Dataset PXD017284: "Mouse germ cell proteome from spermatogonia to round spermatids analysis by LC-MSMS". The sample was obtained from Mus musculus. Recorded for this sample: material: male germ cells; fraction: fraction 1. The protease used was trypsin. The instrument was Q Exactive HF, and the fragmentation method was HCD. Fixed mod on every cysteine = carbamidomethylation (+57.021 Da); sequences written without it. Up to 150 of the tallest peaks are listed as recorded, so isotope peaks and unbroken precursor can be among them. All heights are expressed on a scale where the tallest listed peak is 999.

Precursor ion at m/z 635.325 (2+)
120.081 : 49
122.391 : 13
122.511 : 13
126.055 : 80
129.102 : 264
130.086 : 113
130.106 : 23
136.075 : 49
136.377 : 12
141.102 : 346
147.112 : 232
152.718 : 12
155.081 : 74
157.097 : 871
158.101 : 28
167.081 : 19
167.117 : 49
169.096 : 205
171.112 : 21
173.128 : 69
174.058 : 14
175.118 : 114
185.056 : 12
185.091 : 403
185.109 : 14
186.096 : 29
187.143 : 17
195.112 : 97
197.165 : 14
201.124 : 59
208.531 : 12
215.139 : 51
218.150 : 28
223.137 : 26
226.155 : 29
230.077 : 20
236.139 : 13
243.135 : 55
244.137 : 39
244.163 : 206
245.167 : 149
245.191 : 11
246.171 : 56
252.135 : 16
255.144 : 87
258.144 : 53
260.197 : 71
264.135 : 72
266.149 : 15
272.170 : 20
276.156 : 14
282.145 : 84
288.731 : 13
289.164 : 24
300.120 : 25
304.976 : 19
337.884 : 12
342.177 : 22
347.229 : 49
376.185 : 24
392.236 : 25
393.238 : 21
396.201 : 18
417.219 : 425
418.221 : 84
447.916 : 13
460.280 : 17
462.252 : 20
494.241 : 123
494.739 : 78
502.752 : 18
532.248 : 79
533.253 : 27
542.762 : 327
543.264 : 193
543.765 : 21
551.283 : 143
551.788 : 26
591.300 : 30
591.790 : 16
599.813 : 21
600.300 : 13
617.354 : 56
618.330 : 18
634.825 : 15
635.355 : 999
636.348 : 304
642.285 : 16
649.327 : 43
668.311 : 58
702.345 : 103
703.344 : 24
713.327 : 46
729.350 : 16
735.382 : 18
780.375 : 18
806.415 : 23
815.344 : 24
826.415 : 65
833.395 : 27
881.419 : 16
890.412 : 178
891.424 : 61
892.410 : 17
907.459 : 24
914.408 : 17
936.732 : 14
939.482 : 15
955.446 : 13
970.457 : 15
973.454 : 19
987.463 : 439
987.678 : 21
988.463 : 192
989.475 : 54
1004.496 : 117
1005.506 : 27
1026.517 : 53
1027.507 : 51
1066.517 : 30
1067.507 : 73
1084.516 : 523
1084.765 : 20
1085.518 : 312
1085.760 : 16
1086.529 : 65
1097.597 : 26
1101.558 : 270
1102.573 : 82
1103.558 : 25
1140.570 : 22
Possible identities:
  APPPTAGSMAIEK: 0.99
Modified residues: none
Theoretical neutral mass: 1268.6435 Da
Bond coverage: 10 of 12
Species: Mus musculus
Neutral mass: 1268.635 Da
Residues whose order the peaks leave open: G7-M9
Matched peaks: y1-H2O 129.10, y1-NH3 130.09, y1-H2O iso1 130.11, a2 141.10, y1 147.11, internal PP-CO 167.12, b2 169.10, internal PP 195.11, internal IE-CO 215.14, internal IE 243.14, y2-H2O 258.14, b3 266.15, y2 276.16, y4 460.28, y10-NH3(2+) 494.24, y10-NH3(2+) iso1 494.74, y10(2+) 502.75, y11-NH3(2+) 542.76, y11-NH3(2+) iso1 543.26, y11-NH3(2+) iso2 543.77, y11(2+) 551.28, y11(2+) iso1 551.79, y12-NH3(2+) 591.30, y12(2+) 599.81, y7 735.38, y8 806.42, b10 881.42, y9-NH3 890.41, y9 907.46, y10-NH3 987.46, y10-NH3 iso1 988.46, y10-NH3 iso2 989.48, y10 1004.50, y10 iso1 1005.51, y11-NH3 1084.52, y11-NH3 iso1 1085.52, y11-NH3 iso2 1086.53, y11 1101.56